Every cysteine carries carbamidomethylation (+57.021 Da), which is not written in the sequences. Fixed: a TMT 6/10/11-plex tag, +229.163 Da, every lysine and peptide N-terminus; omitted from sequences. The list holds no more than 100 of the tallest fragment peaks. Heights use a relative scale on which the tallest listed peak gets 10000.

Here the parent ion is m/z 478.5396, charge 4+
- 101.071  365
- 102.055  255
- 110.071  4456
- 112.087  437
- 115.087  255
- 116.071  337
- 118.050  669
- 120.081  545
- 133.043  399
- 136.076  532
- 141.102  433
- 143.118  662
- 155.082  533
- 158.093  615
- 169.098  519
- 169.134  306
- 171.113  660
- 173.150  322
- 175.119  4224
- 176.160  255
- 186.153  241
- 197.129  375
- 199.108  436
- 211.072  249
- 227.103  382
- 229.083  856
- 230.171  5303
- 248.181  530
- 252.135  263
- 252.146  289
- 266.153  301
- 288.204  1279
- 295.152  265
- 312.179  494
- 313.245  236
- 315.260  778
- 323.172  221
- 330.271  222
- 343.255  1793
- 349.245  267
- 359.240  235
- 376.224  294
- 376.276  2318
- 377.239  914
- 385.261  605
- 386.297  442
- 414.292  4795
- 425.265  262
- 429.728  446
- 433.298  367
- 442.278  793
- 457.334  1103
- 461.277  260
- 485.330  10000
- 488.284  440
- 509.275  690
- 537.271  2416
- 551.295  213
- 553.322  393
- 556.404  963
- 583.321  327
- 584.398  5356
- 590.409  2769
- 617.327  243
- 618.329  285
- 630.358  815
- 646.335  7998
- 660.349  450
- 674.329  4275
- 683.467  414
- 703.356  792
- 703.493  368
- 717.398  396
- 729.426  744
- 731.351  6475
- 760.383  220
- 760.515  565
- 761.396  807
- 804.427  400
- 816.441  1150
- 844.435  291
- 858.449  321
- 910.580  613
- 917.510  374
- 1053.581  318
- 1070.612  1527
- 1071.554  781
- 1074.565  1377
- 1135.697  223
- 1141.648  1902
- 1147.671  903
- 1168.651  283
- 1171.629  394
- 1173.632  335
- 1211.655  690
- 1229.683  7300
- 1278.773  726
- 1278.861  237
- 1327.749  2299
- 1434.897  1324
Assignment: LAAVVSACKQLHR
Confidence: very strong
Other possibilities: none
Modifications: only the fixed ones; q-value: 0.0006; Order not fixed by the main ion series: none
What each peak is: 101.071 -> Q immonium, 110.071 -> H immonium, 112.087 -> R-NH3 immonium, 133.043 -> C(cam) immonium, 158.093 -> y1-NH3, 175.119 -> y1, 230.171 -> intact tag, 295.152 -> y2-NH3, 312.179 -> y2, 315.260 -> a1, 343.255 -> b1, 386.297 -> a2, 414.292 -> b2, 425.265 -> y3, 457.334 -> a3, 485.330 -> b3, 553.322 -> y4, 556.404 -> a4, 584.398 -> b4, 683.467 -> b5, 717.398 -> internal-ACKQ, 910.580 -> y5, 1053.581 -> y6-NH3, 1070.612 -> y6, 1141.648 -> y7, 1211.655 -> y8-NH3, 1327.749 -> y9

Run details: The origin of the sample is Homo sapiens. Experimental condition: strain: iPSC line with NKX2-1 GFP and SFTPC tdTomato reporters; material: iPSC-derived alveolar epithelial type 2 cells; genotype: doxycycline-inducible KRAS G12D in AAVS1; extract: whole proteome; tmt mix: doxycycline vs vehicle. Protease for the digest: trypsin. Measurements were performed with Q Exactive HF-X as the instrument. Charge deconvolution was applied to those fragments whose charge was readable.